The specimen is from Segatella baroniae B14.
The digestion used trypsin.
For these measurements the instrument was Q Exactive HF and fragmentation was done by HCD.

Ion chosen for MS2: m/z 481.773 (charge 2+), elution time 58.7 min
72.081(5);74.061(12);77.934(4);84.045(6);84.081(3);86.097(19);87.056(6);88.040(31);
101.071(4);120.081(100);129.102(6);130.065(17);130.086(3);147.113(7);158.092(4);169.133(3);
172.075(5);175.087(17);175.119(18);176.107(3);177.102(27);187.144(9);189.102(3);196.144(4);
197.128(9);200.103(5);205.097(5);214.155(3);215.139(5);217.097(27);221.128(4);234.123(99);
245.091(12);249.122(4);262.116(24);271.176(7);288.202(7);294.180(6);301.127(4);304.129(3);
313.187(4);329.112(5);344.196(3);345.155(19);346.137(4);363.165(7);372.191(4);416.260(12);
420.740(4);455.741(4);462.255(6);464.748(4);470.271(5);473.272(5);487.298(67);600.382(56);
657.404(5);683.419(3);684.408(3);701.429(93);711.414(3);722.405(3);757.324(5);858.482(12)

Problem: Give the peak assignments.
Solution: 74.061 (T immonium), 84.045 (Q-NH3 immonium), 86.097 (L/I immonium), 87.056 (a1), 101.071 (Q immonium), 120.081 (F immonium), 158.092 (y1-NH3), 175.119 (y1), 187.144 (int. TI-CO), 197.128 (int. TI-H2O), 200.103 (int. AQ), 215.139 (int. TI), 221.128 (int. FT-CO), 234.123 (a2), 245.091 (b2-NH3), 249.122 (int. FT), 262.116 (b2), 271.176 (y2-NH3), 288.202 (y2), 313.187 (int. IAQ), 345.155 (b3-H2O), 346.137 (b3-NH3), 363.165 (b3), 416.260 (y3), 470.271 (y4-NH3), 487.298 (y4), 600.382 (y5), 683.419 (y6-H2O), 684.408 (y6-NH3), 701.429 (y6)

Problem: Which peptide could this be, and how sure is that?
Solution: NFTIAQLR
ID confidence: 99%

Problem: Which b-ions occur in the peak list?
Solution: b2 and b3.